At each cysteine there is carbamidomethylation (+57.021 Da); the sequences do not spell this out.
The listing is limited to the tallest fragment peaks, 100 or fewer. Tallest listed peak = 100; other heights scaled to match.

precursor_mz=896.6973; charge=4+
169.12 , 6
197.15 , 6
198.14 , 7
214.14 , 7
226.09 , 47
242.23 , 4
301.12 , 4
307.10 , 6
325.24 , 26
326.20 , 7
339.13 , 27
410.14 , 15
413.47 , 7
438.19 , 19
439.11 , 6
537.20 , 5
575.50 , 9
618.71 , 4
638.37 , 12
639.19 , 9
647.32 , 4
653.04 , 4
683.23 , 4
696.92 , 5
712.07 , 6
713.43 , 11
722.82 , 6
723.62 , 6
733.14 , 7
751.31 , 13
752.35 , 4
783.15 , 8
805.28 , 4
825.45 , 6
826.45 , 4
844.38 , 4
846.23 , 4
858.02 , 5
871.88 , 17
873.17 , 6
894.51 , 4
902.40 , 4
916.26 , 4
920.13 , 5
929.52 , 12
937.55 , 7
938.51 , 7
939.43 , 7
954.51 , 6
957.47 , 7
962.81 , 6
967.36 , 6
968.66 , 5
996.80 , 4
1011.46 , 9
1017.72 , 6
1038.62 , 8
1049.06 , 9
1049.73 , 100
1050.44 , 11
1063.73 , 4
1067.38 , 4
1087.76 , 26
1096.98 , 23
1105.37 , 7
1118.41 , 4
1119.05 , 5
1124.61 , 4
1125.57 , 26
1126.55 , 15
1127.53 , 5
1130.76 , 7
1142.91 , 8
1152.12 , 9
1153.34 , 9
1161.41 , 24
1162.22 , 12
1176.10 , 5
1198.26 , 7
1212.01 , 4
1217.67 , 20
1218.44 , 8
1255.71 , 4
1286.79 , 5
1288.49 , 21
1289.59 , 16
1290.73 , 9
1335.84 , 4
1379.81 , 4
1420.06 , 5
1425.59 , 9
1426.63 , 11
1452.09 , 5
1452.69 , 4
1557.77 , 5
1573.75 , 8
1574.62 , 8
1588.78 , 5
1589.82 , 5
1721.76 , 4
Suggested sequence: VPQ(deam)IPFGSSVHIEPYTELYHYSTSVITSSSTR [15%]; VPQIPFGSSVHIEPYTELYHYSTSVITSSSTR selected as M+1 [15%]; none of these [70%]
Measured neutral mass: 3582.760 Da
Ions assigned under the best match: y4++ = 226.09, y5 +S = 537.20, y6 +T = 638.37, y7 +I = 751.31, y9 +SV = 937.55, y10 +T = 1038.62, y11 +S = 1125.57, y12 +Y = 1288.49, y13 +H = 1425.59, y13++ = 713.43, y14 +Y = 1588.78, y19++ = 1096.98, y20++ +E = 1161.41, y21++ +I = 1217.67, y23++ +VH = 1335.84, b2 +VP = 197.15, b6 = 683.23, b13++ = 696.92, y19-H2O++ = 1087.76, y20-H2O++ = 1152.12, a2 = 169.12, y7 isotope = 752.35, y11 isotope = 1126.55, y12 isotope = 1289.59, y14 isotope = 1589.82

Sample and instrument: Origin (species): Homo sapiens. Sample details: material: skeletal muscle biopsy; clinical group: healthy (no neuromuscular disorder); extract: whole tissue protein lysate, tryptic digest. Peptides were generated by digestion with trypsin. Setup: Orbitrap Fusion Lumos, HCD. Fragment m/z values are accurate only to about 0.5.